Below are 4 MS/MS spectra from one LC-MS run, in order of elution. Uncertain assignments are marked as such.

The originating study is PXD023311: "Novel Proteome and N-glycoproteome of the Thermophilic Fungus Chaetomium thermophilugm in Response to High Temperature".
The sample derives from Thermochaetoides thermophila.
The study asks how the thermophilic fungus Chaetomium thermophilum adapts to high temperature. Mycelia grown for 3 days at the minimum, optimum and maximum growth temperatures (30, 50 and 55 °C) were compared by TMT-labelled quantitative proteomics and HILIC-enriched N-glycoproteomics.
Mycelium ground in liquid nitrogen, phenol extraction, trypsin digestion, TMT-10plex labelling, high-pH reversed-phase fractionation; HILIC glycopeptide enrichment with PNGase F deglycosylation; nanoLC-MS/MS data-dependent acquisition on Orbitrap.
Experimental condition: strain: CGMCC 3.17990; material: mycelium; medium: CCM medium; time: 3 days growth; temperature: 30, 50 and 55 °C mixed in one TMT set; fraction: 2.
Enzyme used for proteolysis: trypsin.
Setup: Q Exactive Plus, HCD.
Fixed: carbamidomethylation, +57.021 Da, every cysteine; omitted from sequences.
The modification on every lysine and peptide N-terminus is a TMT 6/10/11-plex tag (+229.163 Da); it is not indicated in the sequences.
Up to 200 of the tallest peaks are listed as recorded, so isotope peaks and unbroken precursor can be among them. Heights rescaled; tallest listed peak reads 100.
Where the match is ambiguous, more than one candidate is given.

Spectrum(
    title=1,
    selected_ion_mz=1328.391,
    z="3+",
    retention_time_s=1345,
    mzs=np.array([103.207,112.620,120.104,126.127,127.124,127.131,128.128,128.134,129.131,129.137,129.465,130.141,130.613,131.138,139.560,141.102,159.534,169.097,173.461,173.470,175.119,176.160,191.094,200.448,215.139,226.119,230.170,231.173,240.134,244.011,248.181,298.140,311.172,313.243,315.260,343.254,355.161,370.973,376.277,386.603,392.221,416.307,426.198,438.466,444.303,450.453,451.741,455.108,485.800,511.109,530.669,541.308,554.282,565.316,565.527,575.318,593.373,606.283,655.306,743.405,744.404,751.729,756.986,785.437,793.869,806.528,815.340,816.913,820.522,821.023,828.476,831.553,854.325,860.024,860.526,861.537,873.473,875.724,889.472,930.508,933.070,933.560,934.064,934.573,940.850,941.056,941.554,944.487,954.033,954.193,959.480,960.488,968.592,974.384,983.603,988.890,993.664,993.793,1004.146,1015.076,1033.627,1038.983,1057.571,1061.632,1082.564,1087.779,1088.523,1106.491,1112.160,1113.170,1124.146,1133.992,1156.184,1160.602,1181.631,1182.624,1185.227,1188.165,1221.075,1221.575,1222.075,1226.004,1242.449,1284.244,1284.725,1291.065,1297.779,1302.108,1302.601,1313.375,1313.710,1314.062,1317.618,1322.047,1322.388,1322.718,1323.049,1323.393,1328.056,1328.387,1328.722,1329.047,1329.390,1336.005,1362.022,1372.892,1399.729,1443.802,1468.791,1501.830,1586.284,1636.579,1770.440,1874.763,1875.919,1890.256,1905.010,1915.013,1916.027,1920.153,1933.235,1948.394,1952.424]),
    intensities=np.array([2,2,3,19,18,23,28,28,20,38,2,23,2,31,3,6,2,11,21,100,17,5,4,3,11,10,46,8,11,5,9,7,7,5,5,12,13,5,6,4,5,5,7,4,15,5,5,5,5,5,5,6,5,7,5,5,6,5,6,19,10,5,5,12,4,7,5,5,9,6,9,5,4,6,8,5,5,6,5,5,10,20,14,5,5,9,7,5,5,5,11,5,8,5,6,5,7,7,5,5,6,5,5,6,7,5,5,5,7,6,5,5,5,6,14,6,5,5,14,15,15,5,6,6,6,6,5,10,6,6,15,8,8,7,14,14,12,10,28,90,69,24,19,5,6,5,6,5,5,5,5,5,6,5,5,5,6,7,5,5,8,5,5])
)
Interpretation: LTPASEKPKPQAWTSQQVTQESEPAPTTTR via the M+1 peak
Confidence in the match: 0.70
Also possible: LTPASEKPKPQAWTSQ[Deamidated]QVTQESEPAPTTTR (0.10); LTPASEKPKPQAWTSQQ[Deamidated]VTQESEPAPTTTR (0.10)
Protein's organism: Chaetomium thermophilum; Measured neutral mass: 3982.151 Da (M+1 peak)
Assigned peaks, taking the likeliest candidate: [(175.119, "y1"), (575.318, "y5"), (743.405, "y7"), (959.480, "y9"), (1088.523, "y10"), (1317.618, "y12"), (343.254, "b1"), (444.303, "b2"), (828.476, "b6"), (593.373, "b7++"), (820.522, "b9++"), (933.070, "b11++"), (968.592, "b12++"), (1061.632, "b13++"), (1112.160, "b14++"), (860.526, "b10-NH3++"), (315.260, "a1"), (416.307, "a2"), (1322.047, "precursor-H2O+++"), (1328.056, "precursor+++"), (230.170, "whole tag"), (126.127, "reporter"), (127.124, "reporter"), (127.131, "reporter"), (128.128, "reporter"), (128.134, "reporter"), (129.131, "reporter"), (129.137, "reporter"), (130.141, "reporter"), (131.138, "reporter"), (231.173, "whole tag 13C"), (744.404, "y7 13C"), (821.023, "b9++ 13C"), (960.488, "y9 13C"), (1322.388, "precursor-H2O+++ 13C"), (1322.718, "precursor-H2O+++ 13C2"), (1323.049, "precursor-H2O+++ 13C3"), (1328.387, "precursor+++ 13C"), (1328.722, "precursor+++ 13C2"), (1329.047, "precursor+++ 13C3")]

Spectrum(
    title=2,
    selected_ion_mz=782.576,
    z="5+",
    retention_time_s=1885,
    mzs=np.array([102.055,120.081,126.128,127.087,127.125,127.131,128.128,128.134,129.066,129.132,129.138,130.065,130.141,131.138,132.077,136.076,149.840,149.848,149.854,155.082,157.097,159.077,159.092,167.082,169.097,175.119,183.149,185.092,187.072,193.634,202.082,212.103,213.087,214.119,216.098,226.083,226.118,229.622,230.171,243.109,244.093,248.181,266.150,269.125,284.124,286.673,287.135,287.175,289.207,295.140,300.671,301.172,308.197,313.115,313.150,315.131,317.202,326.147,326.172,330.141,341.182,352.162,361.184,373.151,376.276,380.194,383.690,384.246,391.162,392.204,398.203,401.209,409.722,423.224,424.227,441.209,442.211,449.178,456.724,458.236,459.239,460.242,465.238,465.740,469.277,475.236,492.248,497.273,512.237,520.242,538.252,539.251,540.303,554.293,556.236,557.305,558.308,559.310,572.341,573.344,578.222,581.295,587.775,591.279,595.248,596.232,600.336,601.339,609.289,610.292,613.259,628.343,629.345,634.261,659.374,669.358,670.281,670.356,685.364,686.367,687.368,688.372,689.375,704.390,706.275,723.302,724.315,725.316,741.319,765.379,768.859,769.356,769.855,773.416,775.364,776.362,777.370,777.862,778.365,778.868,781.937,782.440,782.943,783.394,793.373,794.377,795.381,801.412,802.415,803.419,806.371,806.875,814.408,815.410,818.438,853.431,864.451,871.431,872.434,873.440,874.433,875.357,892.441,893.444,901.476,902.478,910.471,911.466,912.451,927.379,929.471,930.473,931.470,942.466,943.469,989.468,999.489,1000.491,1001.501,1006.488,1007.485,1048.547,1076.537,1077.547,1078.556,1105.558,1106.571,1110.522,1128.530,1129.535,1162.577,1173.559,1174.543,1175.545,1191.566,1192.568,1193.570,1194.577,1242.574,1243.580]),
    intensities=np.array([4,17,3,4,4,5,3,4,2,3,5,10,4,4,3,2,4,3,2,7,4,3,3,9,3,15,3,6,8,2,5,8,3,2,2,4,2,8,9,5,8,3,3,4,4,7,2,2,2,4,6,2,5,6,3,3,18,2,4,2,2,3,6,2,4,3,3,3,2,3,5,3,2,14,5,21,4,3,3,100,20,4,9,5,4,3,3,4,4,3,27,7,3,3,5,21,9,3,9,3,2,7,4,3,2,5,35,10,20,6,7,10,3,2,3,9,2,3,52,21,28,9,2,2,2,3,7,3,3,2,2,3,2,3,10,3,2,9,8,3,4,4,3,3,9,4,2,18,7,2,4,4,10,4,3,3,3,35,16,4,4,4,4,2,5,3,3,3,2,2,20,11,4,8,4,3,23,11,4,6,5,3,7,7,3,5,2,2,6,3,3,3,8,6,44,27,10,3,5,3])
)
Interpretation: SPWSNQFDPPLDDAPSVGGVGPGGTNEGAGEGAVPGER via the M+2 peak
Confidence in the match: 0.99
Monoisotopic mass: 3905.8295 Da; Intensity explained: 79%; Protein's organism: Chaetomium thermophilum; Measured neutral mass: 3907.844 Da (M+2 peak)
Assigned peaks: [(175.119, "y1"), (361.184, "y3"), (458.236, "y4"), (229.622, "y4++"), (557.305, "y5"), (628.343, "y6"), (685.364, "y7"), (814.408, "y8"), (871.431, "y9"), (942.466, "y10"), (999.489, "y11"), (1128.530, "y12"), (1242.574, "y13"), (777.862, "y17++"), (806.371, "y18++"), (317.202, "b1"), (600.336, "b3"), (687.368, "b4"), (801.412, "b5"), (929.471, "b6"), (1076.537, "b7"), (1191.566, "b8"), (287.135, "y2-NH3"), (441.209, "y4-NH3"), (1110.522, "y12-H2O"), (768.859, "y17-H2O++"), (769.356, "y17-NH3++"), (669.358, "b4-H2O"), (912.451, "b6-NH3"), (1173.559, "b8-H2O"), (1174.543, "b8-NH3"), (289.207, "a1"), (572.341, "a3"), (659.374, "a4"), (773.416, "a5"), (901.476, "a6"), (1048.547, "a7"), (127.087, "internal-GP-CO"), (129.066, "internal-GA"), (155.082, "internal-GP"), (157.097, "internal-VG"), (159.077, "internal-GT"), (167.082, "internal-PS-H2O"), (169.097, "internal-AP"), (185.092, "internal-PS"), (187.072, "internal-DA"), (202.082, "internal-SN"), (212.103, "internal-GPG"), (213.087, "internal-DP"), (214.119, "internal-VGG"), (216.098, "internal-TN"), (226.083, "internal-NE-H2O"), (243.109, "internal-NQ"), (244.093, "internal-NE"), (269.125, "internal-GPGG"), (284.124, "internal-DAP"), (308.197, "internal-PPL"), (313.150, "internal-PGGT"), (315.131, "internal-EGAG"), (326.172, "internal-PLD"), (330.141, "internal-SNQ"), (341.182, "internal-PSVG"), (391.162, "internal-QFD"), (398.203, "internal-PSVGG"), (423.224, "internal-DPPL"), (497.273, "internal-PSVGGV"), (512.237, "internal-PLDDA"), (538.252, "internal-PPLDD"), (556.236, "internal-PGGTNE"), (609.289, "internal-PPLDDA"), (102.055, "immonium E"), (120.081, "immonium F"), (159.092, "immonium W"), (230.171, "whole tag"), (126.128, "reporter"), (127.125, "reporter"), (127.131, "reporter"), (128.128, "reporter"), (128.134, "reporter"), (129.132, "reporter"), (129.138, "reporter"), (130.141, "reporter"), (131.138, "reporter"), (424.227, "internal-DPPL 13C"), (442.211, "y4-NH3 13C"), (459.239, "y4 13C"), (460.242, "y4 13C2"), (539.251, "internal-PPLDD 13C"), (558.308, "y5 13C"), (559.310, "y5 13C2"), (573.344, "a3 13C"), (601.339, "b3 13C"), (610.292, "internal-PPLDDA 13C"), (629.345, "y6 13C"), (670.356, "b4-H2O 13C"), (686.367, "y7 13C"), (688.372, "b4 13C"), (689.375, "b4 13C2"), (769.855, "y17-NH3++ 13C"), (778.365, "y17++ 13C"), (778.868, "y17++ 13C2"), (802.415, "b5 13C"), (803.419, "b5 13C2"), (806.875, "y18++ 13C"), (815.410, "y8 13C"), (872.434, "y9 13C"), (873.440, "y9 13C2"), (902.478, "a6 13C"), (930.473, "b6 13C"), (931.470, "b6 13C2"), (943.469, "y10 13C"), (1000.491, "y11 13C"), (1001.501, "y11 13C2"), (1077.547, "b7 13C"), (1078.556, "b7 13C2"), (1129.535, "y12 13C"), (1175.545, "b8-NH3 13C"), (1192.568, "b8 13C"), (1193.570, "b8 13C2"), (1194.577, "b8 13C3"), (1243.580, "y13 13C")]

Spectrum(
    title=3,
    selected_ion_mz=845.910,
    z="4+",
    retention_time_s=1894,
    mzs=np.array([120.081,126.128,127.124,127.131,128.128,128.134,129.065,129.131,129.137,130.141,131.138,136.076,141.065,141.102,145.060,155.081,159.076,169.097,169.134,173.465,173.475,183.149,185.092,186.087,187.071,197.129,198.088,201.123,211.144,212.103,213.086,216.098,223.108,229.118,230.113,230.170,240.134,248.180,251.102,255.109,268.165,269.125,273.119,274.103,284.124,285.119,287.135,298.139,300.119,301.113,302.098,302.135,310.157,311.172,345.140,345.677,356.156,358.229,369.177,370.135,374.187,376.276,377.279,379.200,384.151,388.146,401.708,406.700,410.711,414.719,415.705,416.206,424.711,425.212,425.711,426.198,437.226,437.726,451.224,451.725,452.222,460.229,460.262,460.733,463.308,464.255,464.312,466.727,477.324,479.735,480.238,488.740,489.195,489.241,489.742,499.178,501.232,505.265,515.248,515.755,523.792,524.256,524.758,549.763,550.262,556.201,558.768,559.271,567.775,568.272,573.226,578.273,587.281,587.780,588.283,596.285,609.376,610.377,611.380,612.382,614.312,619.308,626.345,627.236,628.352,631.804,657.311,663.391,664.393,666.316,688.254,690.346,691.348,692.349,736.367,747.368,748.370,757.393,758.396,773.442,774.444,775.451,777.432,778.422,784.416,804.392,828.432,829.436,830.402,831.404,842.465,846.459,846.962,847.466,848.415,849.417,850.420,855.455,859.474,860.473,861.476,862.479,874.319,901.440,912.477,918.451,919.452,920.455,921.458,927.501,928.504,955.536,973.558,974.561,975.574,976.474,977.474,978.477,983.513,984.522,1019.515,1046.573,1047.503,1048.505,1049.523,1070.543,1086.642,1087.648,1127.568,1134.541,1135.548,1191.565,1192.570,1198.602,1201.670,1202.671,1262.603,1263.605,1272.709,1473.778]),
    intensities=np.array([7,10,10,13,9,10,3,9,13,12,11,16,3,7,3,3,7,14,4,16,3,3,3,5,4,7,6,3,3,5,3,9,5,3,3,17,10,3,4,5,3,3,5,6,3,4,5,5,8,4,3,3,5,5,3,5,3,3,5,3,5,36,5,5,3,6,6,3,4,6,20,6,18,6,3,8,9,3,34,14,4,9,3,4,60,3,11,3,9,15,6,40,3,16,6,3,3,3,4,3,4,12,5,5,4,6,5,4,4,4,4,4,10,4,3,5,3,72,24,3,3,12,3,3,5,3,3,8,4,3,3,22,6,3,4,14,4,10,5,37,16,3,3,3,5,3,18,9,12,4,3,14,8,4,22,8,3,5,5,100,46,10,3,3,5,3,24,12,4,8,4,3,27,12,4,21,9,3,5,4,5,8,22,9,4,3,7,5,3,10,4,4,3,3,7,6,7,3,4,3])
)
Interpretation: QM[Oxidation]GGAGTAGASGASADADGQSNADLISYFSK via the M+1 peak
Confidence in the match: 0.95
Monoisotopic mass: 3378.6040 Da; Intensity explained: 61%; Protein's organism: Chaetomium thermophilum; Measured neutral mass: 3379.611 Da (M+1 peak)
Assigned peaks: [(376.276, "y1"), (463.308, "y2"), (610.377, "y3"), (773.442, "y4"), (860.473, "y5"), (973.558, "y6"), (1086.642, "y7"), (1201.670, "y8"), (1272.709, "y9"), (1473.778, "y11"), (358.229, "b1"), (505.265, "b2"), (619.308, "b4"), (690.346, "b5"), (747.368, "b6"), (848.415, "b7"), (919.452, "b8"), (976.474, "b9"), (1047.503, "b10"), (1134.541, "b11"), (1191.565, "b12"), (1262.603, "b13"), (842.465, "y5-H2O"), (626.345, "b5-CH4SO"), (784.416, "b7-CH4SO"), (830.402, "b7-H2O"), (855.455, "b8-CH4SO"), (901.440, "b8-H2O"), (912.477, "b9-CH4SO"), (983.513, "b10-CH4SO"), (1070.543, "b11-CH4SO"), (1127.568, "b12-CH4SO"), (1198.602, "b13-CH4SO"), (1019.515, "a10"), (129.065, "internal-GA"), (141.065, "internal-GT-H2O"), (145.060, "internal-SG"), (159.076, "internal-GT"), (186.087, "internal-GQ"), (187.071, "internal-AD"), (198.088, "internal-QS-H2O"), (201.123, "internal-IS"), (212.103, "internal-AGT-H2O"), (216.098, "internal-QS"), (223.108, "internal-SY-CO"), (229.118, "internal-DL"), (230.113, "internal-AGT"), (251.102, "internal-SY"), (255.109, "internal-GQS-H2O"), (273.119, "internal-GQS"), (274.103, "internal-SAD"), (287.135, "internal-GAGT"), (301.113, "internal-DGQ"), (302.098, "internal-DAD"), (345.140, "internal-ASAD"), (388.146, "internal-DGQS"), (120.081, "immonium F"), (136.076, "immonium Y"), (230.170, "whole tag"), (126.128, "reporter"), (127.124, "reporter"), (127.131, "reporter"), (128.128, "reporter"), (128.134, "reporter"), (129.131, "reporter"), (129.137, "reporter"), (130.141, "reporter"), (131.138, "reporter"), (377.279, "y1 13C"), (464.312, "y2 13C"), (611.380, "y3 13C"), (612.382, "y3 13C2"), (691.348, "b5 13C"), (692.349, "b5 13C2"), (748.370, "b6 13C"), (774.444, "y4 13C"), (775.451, "y4 13C2"), (831.404, "b7-H2O 13C"), (849.417, "b7 13C"), (850.420, "b7 13C2"), (861.476, "y5 13C"), (862.479, "y5 13C2"), (920.455, "b8 13C"), (921.458, "b8 13C2"), (974.561, "y6 13C"), (977.474, "b9 13C"), (978.477, "b9 13C2"), (984.522, "b10-CH4SO 13C"), (1048.505, "b10 13C"), (1087.648, "y7 13C"), (1135.548, "b11 13C"), (1192.570, "b12 13C"), (1202.671, "y8 13C"), (1263.605, "b13 13C")]

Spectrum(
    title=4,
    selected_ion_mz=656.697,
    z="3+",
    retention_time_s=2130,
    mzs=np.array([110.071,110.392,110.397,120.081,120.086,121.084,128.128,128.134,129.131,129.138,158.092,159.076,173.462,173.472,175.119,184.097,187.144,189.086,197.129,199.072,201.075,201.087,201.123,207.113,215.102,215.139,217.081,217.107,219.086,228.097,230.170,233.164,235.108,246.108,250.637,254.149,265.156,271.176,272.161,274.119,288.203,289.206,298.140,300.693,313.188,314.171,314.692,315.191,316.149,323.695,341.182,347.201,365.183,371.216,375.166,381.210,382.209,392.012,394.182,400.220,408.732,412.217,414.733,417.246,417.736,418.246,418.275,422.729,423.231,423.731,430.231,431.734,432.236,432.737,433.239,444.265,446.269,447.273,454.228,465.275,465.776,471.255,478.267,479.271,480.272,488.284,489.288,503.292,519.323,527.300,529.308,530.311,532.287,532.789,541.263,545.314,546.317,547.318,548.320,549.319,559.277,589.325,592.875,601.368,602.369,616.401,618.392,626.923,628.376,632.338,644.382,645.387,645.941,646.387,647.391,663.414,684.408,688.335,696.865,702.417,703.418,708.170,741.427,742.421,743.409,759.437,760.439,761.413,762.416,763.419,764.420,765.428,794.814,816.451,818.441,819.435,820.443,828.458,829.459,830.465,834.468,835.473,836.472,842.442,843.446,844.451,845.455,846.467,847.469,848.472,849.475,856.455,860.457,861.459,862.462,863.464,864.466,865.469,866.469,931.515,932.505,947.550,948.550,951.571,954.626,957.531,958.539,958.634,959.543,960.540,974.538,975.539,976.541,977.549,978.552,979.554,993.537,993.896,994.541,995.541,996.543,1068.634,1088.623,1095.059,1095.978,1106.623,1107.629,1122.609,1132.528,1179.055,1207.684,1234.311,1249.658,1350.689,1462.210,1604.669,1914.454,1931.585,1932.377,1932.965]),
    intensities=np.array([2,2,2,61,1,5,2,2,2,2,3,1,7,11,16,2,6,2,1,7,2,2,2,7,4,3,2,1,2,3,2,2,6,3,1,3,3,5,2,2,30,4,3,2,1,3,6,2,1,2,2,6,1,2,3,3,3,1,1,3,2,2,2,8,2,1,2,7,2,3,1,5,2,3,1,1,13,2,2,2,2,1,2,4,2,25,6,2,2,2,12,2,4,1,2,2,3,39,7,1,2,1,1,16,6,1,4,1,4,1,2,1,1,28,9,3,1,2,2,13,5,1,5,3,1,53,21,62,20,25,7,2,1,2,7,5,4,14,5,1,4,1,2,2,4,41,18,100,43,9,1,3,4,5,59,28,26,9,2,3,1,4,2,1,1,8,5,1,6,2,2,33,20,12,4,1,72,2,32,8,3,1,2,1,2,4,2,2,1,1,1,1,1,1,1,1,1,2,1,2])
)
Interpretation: N[Deamidated]VTVDTLFSGTLAEIR via the M+2 peak
Confidence in the match: 0.90
Monoisotopic mass: 1965.0622 Da; Intensity explained: 64%; Protein's organism: Chaetomium thermophilum; Measured neutral mass: 1967.069 Da (M+2 peak)
Assigned peaks: [(175.119, "y1"), (288.203, "y2"), (417.246, "y3"), (488.284, "y4"), (601.368, "y5"), (702.417, "y6"), (759.437, "y7"), (846.467, "y8"), (993.537, "y9"), (1106.623, "y10"), (444.265, "b2"), (545.314, "b3"), (644.382, "b4"), (860.457, "b6"), (158.092, "y1-NH3"), (271.176, "y2-NH3"), (400.220, "y3-NH3"), (471.255, "y4-NH3"), (684.408, "y6-H2O"), (741.427, "y7-H2O"), (371.216, "y7-H2O++"), (828.458, "y8-H2O"), (414.733, "y8-H2O++"), (527.300, "b3-H2O"), (842.442, "b6-H2O"), (159.076, "internal-GT"), (187.144, "internal-TL-CO"), (189.086, "internal-DT-CO"), (197.129, "internal-TL-H2O"), (199.072, "internal-DT-H2O"), (201.087, "internal-AE"), (201.123, "internal-VT"), (207.113, "internal-FS-CO"), (215.102, "internal-VD"), (215.139, "internal-TL"), (217.081, "internal-DT"), (228.097, "internal-SGT-H2O"), (235.108, "internal-FS"), (246.108, "internal-SGT"), (254.149, "internal-GTL-H2O"), (272.161, "internal-GTL"), (298.140, "internal-TVD-H2O"), (314.171, "internal-LAE"), (316.149, "internal-TVD"), (120.081, "immonium F"), (230.170, "whole tag"), (128.128, "reporter"), (128.134, "reporter"), (129.131, "reporter"), (129.138, "reporter"), (121.084, "immonium F 13C"), (289.206, "y2 13C"), (418.246, "y3 13C"), (489.288, "y4 13C"), (546.317, "b3 13C"), (547.318, "b3 13C2"), (548.320, "b3 13C3"), (602.369, "y5 13C"), (645.387, "b4 13C"), (646.387, "b4 13C2"), (647.391, "b4 13C3"), (703.418, "y6 13C"), (760.439, "y7 13C"), (829.459, "y8-H2O 13C"), (830.465, "y8-H2O 13C2"), (843.446, "b6-H2O 13C"), (844.451, "b6-H2O 13C2"), (845.455, "b6-H2O 13C3"), (847.469, "y8 13C"), (848.472, "y8 13C2"), (849.475, "y8 13C3"), (861.459, "b6 13C"), (862.462, "b6 13C2"), (863.464, "b6 13C3"), (994.541, "y9 13C"), (995.541, "y9 13C2"), (996.543, "y9 13C3"), (1107.629, "y10 13C")]